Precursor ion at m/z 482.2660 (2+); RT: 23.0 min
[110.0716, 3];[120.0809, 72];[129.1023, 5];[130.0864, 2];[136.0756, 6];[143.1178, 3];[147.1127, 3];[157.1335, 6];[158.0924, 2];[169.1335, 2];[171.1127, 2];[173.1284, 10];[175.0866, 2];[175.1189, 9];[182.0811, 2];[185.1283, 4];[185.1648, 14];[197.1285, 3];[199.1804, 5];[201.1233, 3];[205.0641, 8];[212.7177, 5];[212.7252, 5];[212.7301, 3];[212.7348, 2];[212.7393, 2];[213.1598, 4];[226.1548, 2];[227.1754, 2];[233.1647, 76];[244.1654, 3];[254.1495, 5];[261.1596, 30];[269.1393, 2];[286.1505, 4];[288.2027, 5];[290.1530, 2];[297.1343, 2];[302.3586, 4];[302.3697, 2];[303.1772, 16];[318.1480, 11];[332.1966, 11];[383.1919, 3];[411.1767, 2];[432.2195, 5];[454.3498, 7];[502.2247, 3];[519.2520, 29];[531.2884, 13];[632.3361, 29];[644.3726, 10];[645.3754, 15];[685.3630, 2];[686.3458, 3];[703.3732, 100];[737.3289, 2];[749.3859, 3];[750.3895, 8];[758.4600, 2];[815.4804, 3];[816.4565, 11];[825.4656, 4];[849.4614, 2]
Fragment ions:
| m/z | ion |
|---|---|
| 175.1189 | y1 +R |
| 303.1772 | y2 +Q |
| 432.2195 | y3 +E |
| 519.2520 | y4 +S |
| 632.3361 | y5 +L |
| 703.3732 | y6 +A |
| 816.4565 | y7 +L |
| 261.1596 | b2 +FL |
| 332.1966 | b3 +A |
| 158.0924 | y1-NH3 |
| 286.1505 | y2-NH3 |
| 502.2247 | y4-NH3 |
| 685.3630 | y6-H2O |
| 686.3458 | y6-NH3 |
| 233.1647 | a2 |
| 157.1335 | internal LA-CO |
| 173.1284 | internal LS-CO |
| 185.1283 | internal LA |
| 201.1233 | internal LS |
| 120.0809 | imm(F) |
Candidate: FLALSEQR (99%)
Modified residues: none; Elemental formula: C43H70N12O13; Monoisotopic mass: 962.5185 Da; Error: -1.1 ppm; Share of listed intensity explained: 69%; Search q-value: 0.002; Measured neutral mass: 962.517 Da; Stretches of unproven order: none

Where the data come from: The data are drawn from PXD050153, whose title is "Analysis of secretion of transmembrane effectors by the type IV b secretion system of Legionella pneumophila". This sample is of Legionella pneumophila origin. Digestion enzyme: trypsin. Instrument = Q Exactive; fragmentation = HCD.